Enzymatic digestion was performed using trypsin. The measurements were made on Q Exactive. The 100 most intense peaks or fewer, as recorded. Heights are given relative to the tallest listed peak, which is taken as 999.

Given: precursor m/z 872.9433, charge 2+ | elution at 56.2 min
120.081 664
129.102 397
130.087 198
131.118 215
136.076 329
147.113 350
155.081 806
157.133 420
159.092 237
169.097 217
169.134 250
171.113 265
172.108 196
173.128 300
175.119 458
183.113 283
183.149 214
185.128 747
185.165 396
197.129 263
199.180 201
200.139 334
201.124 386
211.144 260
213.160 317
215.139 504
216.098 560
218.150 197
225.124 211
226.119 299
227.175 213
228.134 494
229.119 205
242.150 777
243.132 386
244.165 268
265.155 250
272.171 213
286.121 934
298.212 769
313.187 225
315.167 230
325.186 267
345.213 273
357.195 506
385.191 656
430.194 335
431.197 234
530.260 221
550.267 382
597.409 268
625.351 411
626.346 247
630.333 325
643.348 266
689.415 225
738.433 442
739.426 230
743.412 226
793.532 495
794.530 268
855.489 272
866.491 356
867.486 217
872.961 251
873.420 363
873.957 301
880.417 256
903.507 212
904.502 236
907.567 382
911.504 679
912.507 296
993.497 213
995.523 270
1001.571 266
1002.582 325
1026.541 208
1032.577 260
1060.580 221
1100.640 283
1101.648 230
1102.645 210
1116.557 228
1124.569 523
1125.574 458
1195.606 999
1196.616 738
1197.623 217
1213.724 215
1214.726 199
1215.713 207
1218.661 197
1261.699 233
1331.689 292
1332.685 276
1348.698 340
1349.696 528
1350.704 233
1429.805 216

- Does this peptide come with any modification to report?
  No reportable modification.

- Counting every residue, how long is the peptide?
  Length: 15 residues.

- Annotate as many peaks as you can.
  - y2 +VF, 265.16
- y5 +PGM, 550.27
- b2 +LN, 228.13
- b5 +LFH, 625.35
- b6 +L, 738.43
- b7 +Q, 866.49
- b8 +E, 995.52
- b9 +E, 1124.57
- b10 +A, 1195.61
- b12 +PG, 1349.70
- b12-H2O, 1331.69
- a2, 200.14
- F immonium, 120.08
- b7 13C, 867.49
- b9 13C, 1125.57
- b10 13C, 1196.62
- b10 13C2, 1197.62
- b12-H2O 13C, 1332.69
- b12 13C, 1350.70

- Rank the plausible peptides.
  1. LNLFHLQEEAPGMVF - 0.99